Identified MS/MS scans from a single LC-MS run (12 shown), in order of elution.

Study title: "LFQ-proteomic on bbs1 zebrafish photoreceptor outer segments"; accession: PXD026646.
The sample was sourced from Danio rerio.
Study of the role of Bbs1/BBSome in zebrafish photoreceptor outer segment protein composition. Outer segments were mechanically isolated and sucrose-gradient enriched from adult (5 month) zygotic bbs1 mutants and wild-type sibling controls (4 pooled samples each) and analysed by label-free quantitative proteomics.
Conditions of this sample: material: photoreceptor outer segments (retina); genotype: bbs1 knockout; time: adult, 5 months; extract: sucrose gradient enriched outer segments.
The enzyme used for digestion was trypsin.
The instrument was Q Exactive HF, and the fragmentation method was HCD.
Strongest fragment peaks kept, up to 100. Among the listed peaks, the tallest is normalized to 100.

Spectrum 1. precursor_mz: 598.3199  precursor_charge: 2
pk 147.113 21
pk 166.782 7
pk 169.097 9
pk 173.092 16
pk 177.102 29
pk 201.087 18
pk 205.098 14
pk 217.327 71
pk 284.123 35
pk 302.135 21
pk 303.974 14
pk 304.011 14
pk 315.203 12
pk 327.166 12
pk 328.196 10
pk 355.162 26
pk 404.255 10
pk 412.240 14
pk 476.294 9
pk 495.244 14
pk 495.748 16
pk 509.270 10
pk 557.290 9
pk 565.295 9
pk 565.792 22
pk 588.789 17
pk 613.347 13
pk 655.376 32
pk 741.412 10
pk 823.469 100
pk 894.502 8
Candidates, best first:
- AETAPAPAATPAK 99%
Mass error: +0.7 ppm | Backbone bonds with an ion: 6 of 12 | Precursor neutral mass: 1194.625 Da
Annotation: y(1) 147.113; internal AP 169.097; a(2) 173.092; b(2) 201.087; b(3)-H2O 284.123; b(3) 302.135; y(3) 315.203; y(7)^2+ 328.196; b(4)-H2O 355.162; y(9)^2+ 412.240; internal PAPAAT 509.270; y(7) 655.376; y(9) 823.469; y(10) 894.502

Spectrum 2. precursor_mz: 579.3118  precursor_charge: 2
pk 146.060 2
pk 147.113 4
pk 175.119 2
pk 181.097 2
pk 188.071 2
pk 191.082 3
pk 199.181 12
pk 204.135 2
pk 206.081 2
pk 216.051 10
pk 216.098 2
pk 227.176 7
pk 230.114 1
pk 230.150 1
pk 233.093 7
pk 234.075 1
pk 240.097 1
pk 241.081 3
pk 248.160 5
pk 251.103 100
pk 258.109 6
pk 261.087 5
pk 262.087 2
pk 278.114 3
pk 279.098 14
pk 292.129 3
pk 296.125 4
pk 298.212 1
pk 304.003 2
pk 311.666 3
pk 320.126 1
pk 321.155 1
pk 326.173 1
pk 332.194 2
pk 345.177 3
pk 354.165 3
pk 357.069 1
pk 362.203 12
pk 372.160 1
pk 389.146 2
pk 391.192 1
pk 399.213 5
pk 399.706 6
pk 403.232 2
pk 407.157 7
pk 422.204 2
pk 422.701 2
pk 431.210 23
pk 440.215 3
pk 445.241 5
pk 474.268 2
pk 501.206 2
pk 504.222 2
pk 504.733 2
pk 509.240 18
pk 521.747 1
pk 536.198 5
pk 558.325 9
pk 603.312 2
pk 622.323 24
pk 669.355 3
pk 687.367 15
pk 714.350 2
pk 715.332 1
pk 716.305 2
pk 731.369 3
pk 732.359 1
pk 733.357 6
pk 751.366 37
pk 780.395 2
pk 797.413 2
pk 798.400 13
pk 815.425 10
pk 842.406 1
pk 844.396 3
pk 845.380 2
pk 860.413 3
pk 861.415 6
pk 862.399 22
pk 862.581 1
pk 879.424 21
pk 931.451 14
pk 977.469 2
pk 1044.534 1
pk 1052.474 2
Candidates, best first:
- LLAEQEAAQGK 90%
Mass error: +0.2 ppm | Backbone bonds with an ion: 10 of 10 | Precursor neutral mass: 1156.609 Da
Annotation: y(1) 147.113; a(2) 199.181; y(2) 204.135; b(2) 227.176; b(3) 298.212; y(3) 332.194; y(4) 403.232; y(5) 474.268; y(6) 603.312; y(7)-NH3 714.350; y(7) 731.369; y(8)-H2O 842.406; y(8) 860.413; y(9) 931.451; y(10) 1044.534
Probable second peptide in the scan: DYQELM(+15.99)NTK (2+, m/z 579.26): y(2) 248.160; b(2) 279.098; y(3) 362.203; b(3) 407.157; y(4) 509.240; b(4) 536.198; y(5) 622.323; y(6) 751.366; y(7) 879.424

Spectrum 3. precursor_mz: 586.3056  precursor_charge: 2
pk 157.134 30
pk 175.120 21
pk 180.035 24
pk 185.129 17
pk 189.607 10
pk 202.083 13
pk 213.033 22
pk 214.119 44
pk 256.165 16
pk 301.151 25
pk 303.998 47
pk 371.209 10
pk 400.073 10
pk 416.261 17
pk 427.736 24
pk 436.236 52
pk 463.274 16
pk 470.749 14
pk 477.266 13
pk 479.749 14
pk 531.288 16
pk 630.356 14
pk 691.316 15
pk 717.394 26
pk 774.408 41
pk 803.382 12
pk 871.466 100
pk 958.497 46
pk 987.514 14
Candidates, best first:
- VNSPGSVDQLR 99%
Mass error: -2.3 ppm | Backbone bonds with an ion: 8 of 10 | Precursor neutral mass: 1170.597 Da
Annotation: y(1) 175.120; internal NS 202.083; b(2) 214.119; b(3) 301.151; y(3) 416.261; y(8)^2+ 436.236; y(9)-H2O^2+ 470.749; y(9)^2+ 479.749; y(4) 531.288; y(5) 630.356; y(6) 717.394; y(7) 774.408; y(8) 871.466; y(9) 958.497

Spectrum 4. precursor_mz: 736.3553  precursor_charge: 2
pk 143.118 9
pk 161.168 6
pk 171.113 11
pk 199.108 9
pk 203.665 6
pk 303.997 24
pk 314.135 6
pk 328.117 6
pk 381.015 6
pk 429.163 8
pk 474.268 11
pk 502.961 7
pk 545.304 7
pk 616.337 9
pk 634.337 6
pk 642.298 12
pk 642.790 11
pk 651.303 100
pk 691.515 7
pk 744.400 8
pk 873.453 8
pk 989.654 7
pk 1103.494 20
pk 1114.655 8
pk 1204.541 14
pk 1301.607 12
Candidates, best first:
- GIPTDDEQAAGLER 99%
Mass error: +0.7 ppm | Backbone bonds with an ion: 8 of 13 | Precursor neutral mass: 1470.696 Da
Annotation: a(2) 143.118; b(2) 171.113; internal PT 199.108; internal PTD 314.135; internal PTDD 429.163; y(4) 474.268; y(5) 545.304; y(6) 616.337; y(12)-H2O^2+ 642.298; y(12)-NH3^2+ 642.790; y(12)^2+ 651.303; y(7) 744.400; y(8) 873.453; y(10) 1103.494; y(11) 1204.541; y(12) 1301.607

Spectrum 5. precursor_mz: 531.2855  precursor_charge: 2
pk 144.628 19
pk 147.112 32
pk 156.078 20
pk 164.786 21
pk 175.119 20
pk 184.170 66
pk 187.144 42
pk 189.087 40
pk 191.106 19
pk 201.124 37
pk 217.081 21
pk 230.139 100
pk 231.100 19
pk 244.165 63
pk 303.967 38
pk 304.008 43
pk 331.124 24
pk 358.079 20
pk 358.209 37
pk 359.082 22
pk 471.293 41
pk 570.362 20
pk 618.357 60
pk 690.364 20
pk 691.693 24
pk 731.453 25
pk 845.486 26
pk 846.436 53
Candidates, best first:
- DTNLFLNPK 99%
Mass error: +1.1 ppm | Backbone bonds with an ion: 7 of 8 | Precursor neutral mass: 1060.556 Da
Annotation: y(1) 147.112; a(2) 189.087; b(2) 217.081; y(2) 244.165; b(3) 331.124; y(3) 358.209; y(4) 471.293; y(5) 618.357; y(6) 731.453; y(7) 845.486

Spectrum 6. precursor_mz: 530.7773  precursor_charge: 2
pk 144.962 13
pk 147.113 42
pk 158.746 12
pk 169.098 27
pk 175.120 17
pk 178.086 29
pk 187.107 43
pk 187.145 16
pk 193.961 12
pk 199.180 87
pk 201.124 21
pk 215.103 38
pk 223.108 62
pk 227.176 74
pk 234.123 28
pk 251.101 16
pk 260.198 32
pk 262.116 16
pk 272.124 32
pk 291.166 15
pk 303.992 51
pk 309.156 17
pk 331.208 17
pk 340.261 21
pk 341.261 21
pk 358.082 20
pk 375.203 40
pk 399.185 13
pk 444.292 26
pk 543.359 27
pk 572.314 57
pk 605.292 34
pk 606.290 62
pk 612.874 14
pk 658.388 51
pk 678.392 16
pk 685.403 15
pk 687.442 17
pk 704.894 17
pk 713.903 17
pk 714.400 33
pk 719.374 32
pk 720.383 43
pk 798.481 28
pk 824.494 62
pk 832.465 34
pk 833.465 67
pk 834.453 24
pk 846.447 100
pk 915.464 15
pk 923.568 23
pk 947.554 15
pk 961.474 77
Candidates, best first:
- VDGMDVLGVR 99%
Mass error: +1.7 ppm | Backbone bonds with an ion: 8 of 9 | Precursor neutral mass: 1059.540 Da
Annotation: y(1) 175.120; a(2) 187.107; b(2) 215.103; b(3) 272.124; y(3) 331.208; y(4) 444.292; y(5) 543.359; y(6) 658.388; y(8) 846.447; y(9) 961.474

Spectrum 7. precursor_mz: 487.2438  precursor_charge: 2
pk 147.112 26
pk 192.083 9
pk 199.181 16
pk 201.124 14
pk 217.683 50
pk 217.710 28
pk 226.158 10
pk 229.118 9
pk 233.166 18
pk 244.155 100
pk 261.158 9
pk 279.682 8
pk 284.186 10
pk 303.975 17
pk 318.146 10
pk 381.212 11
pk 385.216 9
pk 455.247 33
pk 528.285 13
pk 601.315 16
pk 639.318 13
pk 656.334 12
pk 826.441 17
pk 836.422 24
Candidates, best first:
- M(+15.99)GLQFSFK 99%
Mass error: -0.9 ppm | Backbone bonds with an ion: 6 of 7 | Precursor neutral mass: 972.473 Da
Annotation: y(1) 147.112; b(3) 318.146; y(3) 381.212; y(6)^2+ 385.216; prec-CH4SO^2+ 455.247; y(4) 528.285; y(5)-NH3 639.318; y(5) 656.334; y(7) 826.441

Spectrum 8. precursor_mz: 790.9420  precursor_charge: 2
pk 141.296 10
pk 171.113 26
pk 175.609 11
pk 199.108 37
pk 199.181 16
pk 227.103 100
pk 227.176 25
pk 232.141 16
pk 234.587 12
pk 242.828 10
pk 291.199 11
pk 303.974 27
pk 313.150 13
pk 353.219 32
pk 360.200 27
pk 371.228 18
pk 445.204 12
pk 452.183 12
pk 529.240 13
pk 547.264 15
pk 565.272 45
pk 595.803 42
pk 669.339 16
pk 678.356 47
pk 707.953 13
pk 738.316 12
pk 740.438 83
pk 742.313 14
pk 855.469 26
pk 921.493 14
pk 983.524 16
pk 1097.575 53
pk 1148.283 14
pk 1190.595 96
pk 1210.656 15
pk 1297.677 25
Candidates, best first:
- AVISINQDPLGIQGR 99%
Mass error: +0.8 ppm | Backbone bonds with an ion: 9 of 14 | Precursor neutral mass: 1579.869 Da
Annotation: b(2) 171.113; y(2) 232.141; b(4)-H2O 353.219; y(3) 360.200; b(4) 371.228; y(7) 740.438; y(8) 855.469; y(9) 983.524; y(10) 1097.575; y(11) 1210.656; y(12) 1297.677

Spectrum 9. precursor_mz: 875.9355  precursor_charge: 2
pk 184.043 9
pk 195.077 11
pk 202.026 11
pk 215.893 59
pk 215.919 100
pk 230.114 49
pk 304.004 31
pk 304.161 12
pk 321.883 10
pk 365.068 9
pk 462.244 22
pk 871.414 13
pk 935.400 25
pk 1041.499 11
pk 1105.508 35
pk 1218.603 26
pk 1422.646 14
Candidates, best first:
- TQVGFIGLGNMGNPM(+15.99)AK 85%
Mass error: +1.3 ppm | Backbone bonds with an ion: 5 of 16 | Precursor neutral mass: 1749.856 Da
Annotation: b(2) 230.114; y(4) 462.244; y(9)-CH4SO 871.414; y(9) 935.400; y(11) 1105.508; y(12) 1218.603

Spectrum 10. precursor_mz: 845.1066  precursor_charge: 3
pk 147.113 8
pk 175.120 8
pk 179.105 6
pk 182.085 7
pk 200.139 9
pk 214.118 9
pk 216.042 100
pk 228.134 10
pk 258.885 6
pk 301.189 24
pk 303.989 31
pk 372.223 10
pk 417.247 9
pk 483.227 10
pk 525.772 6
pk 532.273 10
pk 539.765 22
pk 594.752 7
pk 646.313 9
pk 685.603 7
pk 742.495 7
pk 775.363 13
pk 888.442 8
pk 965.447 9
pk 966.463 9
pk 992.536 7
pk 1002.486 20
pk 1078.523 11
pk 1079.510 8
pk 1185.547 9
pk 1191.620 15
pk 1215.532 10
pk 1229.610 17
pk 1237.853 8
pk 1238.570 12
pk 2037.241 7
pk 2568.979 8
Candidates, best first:
- GHLDNISNNLLIGAVNIENDGVNK 90%
Mass error: +1.9 ppm | Backbone bonds with an ion: 11 of 23 | Precursor neutral mass: 2532.298 Da
Annotation: y(1) 147.113; internal GAV 228.134; y(4) 417.247; b(9)^2+ 483.227; y(5) 532.273; b(10)^2+ 539.765; y(6) 646.313; y(7) 775.363; y(8) 888.442; b(9) 965.447; y(9) 1002.486; b(10) 1078.523; b(11) 1191.620; y(12) 1229.610

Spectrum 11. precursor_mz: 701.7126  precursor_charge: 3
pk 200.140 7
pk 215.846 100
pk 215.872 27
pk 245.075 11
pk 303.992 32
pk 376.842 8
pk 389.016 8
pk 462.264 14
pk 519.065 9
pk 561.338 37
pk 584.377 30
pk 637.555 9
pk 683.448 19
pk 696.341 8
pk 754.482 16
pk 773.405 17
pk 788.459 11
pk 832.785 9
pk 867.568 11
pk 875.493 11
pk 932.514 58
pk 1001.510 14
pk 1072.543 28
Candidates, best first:
- KTESIDVLDAVGSNIVVSTR 90%
Mass error: -2.8 ppm | Backbone bonds with an ion: 8 of 19 | Precursor neutral mass: 2102.116 Da
Annotation: y(4) 462.264; y(5) 561.338; b(7) 773.405; y(7) 788.459; y(8) 875.493; y(9) 932.514; b(9) 1001.510; b(10) 1072.543

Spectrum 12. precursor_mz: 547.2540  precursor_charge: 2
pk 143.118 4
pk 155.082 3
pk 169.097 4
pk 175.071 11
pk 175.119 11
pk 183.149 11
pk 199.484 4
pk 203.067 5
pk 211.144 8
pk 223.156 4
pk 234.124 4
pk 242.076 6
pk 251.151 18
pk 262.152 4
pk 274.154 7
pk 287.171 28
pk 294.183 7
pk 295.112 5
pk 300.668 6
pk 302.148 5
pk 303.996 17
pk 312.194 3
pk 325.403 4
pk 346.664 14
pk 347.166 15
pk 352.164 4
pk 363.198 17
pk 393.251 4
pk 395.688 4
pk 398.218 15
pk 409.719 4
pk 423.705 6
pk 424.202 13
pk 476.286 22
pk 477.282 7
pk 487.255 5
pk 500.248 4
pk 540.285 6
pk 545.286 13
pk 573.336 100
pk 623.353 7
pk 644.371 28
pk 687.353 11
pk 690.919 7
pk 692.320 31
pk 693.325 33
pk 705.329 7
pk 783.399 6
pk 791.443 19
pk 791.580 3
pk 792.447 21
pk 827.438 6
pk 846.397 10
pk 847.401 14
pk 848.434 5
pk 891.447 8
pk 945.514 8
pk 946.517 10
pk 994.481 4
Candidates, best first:
- DSGFFM(+15.99)VFK 90%
Mass error: -1.4 ppm | Backbone bonds with an ion: 5 of 8 | Precursor neutral mass: 1092.493 Da
Annotation: a(2) 175.071; b(2) 203.067; b(3)-H2O 242.076; y(2) 294.183; y(3) 393.251; y(4)-CH4SO 476.286; y(4) 540.285; y(5)-CH4SO 623.353; y(5) 687.353; y(7) 891.447